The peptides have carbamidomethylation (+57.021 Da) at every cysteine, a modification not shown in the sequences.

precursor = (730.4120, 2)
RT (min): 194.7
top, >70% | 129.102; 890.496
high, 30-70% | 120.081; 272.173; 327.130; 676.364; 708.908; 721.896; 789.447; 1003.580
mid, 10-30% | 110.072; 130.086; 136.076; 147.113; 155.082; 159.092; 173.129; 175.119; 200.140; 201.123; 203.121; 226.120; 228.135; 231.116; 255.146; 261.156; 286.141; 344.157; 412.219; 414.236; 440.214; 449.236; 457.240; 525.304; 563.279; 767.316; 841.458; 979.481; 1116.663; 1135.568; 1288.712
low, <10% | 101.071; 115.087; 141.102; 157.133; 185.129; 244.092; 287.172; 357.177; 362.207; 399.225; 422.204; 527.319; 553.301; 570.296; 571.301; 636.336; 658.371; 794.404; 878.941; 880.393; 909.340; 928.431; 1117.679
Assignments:
- 147.113: y1
- 261.156: y2
- 362.207: y3
- 449.236: y4
- 563.279: y5
- 676.364: y6
- 789.447: y7
- 890.496: y8
- 1003.580: y9
- 1116.663: y10
- 1288.712: y12
- 344.157: b3
- 457.240: b4
- 129.102: y1-H2O
- 130.086: y1-NH3
- 327.130: b3-NH3
- 440.214: b4-NH3
- 553.301: b5-NH3
- 721.896: p-NH3++
- 200.140: internal-LN-CO
- 228.135: internal-LN
- 286.141: internal-GDI
- 399.225: internal-GDIL
Top hit: (+43.01)-KGDILTLLNSTNK - very high
Mods: carbamylation on the N-terminus
Elemental formula: C62H110N18O22
Precursor mass error: +3.6 ppm
Matched intensity: 55%
Residues whose order the peaks leave open: G2-D3

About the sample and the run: The biological material was derived from Homo sapiens. enzyme=trypsin. The method of fragmentation was HCD.